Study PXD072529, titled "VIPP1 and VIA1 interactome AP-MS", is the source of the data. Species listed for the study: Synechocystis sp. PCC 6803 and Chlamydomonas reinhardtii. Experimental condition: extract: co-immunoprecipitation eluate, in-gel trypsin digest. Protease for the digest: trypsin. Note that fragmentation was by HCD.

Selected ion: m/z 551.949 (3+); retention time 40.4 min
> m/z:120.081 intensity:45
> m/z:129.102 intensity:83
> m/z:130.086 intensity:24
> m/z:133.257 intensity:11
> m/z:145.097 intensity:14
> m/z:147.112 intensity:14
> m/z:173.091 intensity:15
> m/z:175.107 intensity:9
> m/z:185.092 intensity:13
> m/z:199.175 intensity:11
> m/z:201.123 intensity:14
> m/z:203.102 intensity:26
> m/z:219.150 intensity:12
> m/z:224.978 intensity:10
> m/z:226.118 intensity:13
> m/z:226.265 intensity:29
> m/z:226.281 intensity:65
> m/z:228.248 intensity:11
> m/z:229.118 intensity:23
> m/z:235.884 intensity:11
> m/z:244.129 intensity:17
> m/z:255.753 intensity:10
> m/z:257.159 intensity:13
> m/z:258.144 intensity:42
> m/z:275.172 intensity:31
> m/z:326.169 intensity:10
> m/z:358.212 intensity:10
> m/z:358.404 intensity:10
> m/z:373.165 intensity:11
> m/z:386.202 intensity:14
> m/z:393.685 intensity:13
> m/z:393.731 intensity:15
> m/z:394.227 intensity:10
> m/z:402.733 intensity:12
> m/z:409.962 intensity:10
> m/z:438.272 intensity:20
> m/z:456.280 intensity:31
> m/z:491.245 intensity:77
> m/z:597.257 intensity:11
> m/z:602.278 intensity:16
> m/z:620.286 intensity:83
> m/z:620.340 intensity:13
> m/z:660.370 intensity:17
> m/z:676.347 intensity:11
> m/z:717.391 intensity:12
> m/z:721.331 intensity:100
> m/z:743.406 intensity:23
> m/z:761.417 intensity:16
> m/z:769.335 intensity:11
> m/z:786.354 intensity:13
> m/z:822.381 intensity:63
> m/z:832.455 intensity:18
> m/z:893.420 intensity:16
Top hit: LDKVFGTATTESEQK [0.99]
Chemical formula: C71H116N18O27
Theoretical neutral mass: 1652.8257 Da
Matched intensity: 71%
Protein: Large ribosomal subunit protein uL4 C-terminal domain-containing protein (CHLRE_09g397697v5, A8J0I0)
Precursor neutral mass: 1652.825 Da
Residues the ladder does not order: L1-D2, K3-V4, F5-G6, S12-E13
Explained peaks: 120.081 = Imm-F, 129.102 = y1-H2O, 130.086 = y1-NH3, 145.097 = internal TA-CO, 147.112 = y1, 173.091 = internal TA, 175.107 = internal TT-CO, 185.092 = internal TT-H2O, 201.123 = a2, 203.102 = internal TT, 229.118 = b2, 244.129 = internal DK, 257.159 = y2-H2O, 258.144 = y2-NH3, 275.172 = y2, 386.202 = y3-H2O, 438.272 = b4-H2O, 456.280 = b4, 491.245 = y4, 602.278 = y5-H2O, 620.286 = y5, 660.370 = b6, 721.331 = y6, 743.406 = b7-H2O, 761.417 = b7, 822.381 = y7, 832.455 = b8, 893.420 = y8